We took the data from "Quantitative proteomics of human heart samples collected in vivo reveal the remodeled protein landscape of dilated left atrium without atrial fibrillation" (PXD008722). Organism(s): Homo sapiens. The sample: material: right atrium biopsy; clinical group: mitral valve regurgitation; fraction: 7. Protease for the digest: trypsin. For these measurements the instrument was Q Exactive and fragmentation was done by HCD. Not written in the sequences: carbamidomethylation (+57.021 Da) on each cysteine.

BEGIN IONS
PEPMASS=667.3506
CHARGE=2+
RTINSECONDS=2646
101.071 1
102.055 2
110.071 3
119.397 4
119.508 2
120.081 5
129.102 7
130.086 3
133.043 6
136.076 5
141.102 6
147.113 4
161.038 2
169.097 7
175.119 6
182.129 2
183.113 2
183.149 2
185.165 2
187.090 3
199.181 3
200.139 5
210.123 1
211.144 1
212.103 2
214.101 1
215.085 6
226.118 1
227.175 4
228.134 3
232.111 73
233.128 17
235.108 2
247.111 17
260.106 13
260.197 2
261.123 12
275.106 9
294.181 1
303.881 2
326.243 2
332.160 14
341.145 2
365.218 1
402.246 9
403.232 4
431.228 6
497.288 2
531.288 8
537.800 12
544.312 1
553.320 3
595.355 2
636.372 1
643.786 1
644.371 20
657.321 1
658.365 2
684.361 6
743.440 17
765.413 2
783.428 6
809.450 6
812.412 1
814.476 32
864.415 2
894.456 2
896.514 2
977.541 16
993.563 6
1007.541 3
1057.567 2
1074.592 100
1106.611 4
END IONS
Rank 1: CVPYAVIEGAVR
Estimated confidence: 99%
Modified residues: only the fixed ones; From protein: Mitochondrial ubiquitin ligase activator of NFKB 1 (MUL1, Q969V5); Species: Homo sapiens; Precursor neutral mass: 1332.687 Da; Order not fixed by the main ion series: C1-V2, G9-V11
Peak labels: 102.055: immonium E; 133.043: a1; 136.076: immonium Y; 175.119: y1; 228.134: int. GAV; 232.111: a2; 233.128: int. PY-28; 235.108: int. YA; 260.106: b2; 261.123: int. PY; 332.160: int. PYA; 402.246: y4; 431.228: int. VPYA; 531.288: y5; 537.800: y10^2; 544.312: int. PYAVI; 644.371: y6; 743.440: y7; 814.476: y8; 977.541: y9; 1057.567: y10-17; 1074.592: y10